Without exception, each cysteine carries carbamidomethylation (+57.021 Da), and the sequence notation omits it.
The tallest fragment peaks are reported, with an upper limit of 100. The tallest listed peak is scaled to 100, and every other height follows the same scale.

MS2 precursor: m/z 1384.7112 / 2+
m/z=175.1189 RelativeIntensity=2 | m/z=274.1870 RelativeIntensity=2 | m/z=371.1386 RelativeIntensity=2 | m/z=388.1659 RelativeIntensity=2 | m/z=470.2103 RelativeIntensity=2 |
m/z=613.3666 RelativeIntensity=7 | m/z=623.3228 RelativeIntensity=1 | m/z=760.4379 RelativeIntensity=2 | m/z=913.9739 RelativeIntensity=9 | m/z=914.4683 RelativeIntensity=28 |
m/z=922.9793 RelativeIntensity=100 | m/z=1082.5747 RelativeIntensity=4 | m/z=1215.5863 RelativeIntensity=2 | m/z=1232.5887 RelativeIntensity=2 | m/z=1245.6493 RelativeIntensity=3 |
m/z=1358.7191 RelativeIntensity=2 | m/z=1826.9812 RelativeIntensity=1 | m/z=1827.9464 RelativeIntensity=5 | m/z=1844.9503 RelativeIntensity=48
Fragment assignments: 175.1189: y1 +R; 274.1870: y2 +V; 613.3666: y5 +PIE; 760.4379: y6 +F; 1082.5747: y9 +GQH; 1245.6493: y10 +Y; 1358.7191: y11 +L; 1844.9503: y15; 922.9793: y15^2+; 913.9739: y15-H2O^2+; 914.4683: y15-NH3^2+; 388.1659: QMQ internal
Best match: (ac)-QLQGDALRQMQVLYGQHFPIEVR
Conf.: highly likely
PTMs: acetylation on the N-terminus; Theoretical neutral mass: 2767.4228 Da; Explained intensity: 93%; Protein: Signal transducer and activator of transcription 5A (STAT5A, P42229); Location: 9-31; Species: Homo sapiens; Residues whose order the peaks leave open: Q1-R8, Q9-V12, G15-H17, P19-E21

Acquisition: Material from Homo sapiens was analysed. Method used for fragmentation: HCD.